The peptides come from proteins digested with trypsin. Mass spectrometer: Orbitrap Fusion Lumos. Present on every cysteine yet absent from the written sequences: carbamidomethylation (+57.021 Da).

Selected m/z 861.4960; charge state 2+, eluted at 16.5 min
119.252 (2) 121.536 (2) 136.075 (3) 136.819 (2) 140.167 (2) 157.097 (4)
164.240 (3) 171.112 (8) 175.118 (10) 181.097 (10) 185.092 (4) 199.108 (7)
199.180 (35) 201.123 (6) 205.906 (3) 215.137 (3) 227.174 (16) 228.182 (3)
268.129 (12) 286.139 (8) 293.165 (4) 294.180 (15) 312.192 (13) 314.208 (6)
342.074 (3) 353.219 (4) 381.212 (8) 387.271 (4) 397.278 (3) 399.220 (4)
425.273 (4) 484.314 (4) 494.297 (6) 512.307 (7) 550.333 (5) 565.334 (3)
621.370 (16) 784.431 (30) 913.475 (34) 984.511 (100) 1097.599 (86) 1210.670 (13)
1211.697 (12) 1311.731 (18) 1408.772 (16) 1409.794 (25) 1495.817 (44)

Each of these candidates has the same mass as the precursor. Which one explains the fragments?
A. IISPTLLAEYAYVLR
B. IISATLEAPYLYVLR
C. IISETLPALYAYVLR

IISPTLLAEYAYVLR, candidate A. b and y ions matched in the spectrum: 15 for A, 7 for B and 9 for C.

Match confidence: almost certain, 99%
What each peak is: 984.51 [y8], 1097.60 [y9], 1495.82 [y13], 199.18 [a2], 913.48 [y7], 784.43 [y6], 1311.73 [y11], 227.17 [b2], 621.37 [y5], 1408.77 [y12], 294.18 [internal-PTL-H2O], 1210.67 [y10], 312.19 [internal-PTL], 268.13 [internal-SPT-H2O], 175.12 [y1], 181.10 [internal-PT-H2O], 286.14 [internal-SPT], 171.11 [internal-PT-CO], 512.31 [b5], 199.11 [internal-PT], 201.12 [internal-IS], 314.21 [b3], 494.30 [b5-H2O], 550.33 [y4], 157.10 [internal-SP-CO], 399.22 [internal-ISPT], 484.31 [a5], 185.09 [internal-SP], 425.27 [internal-PTLL], 387.27 [y3], 215.14 [internal-TL], 136.08 [Y immonium]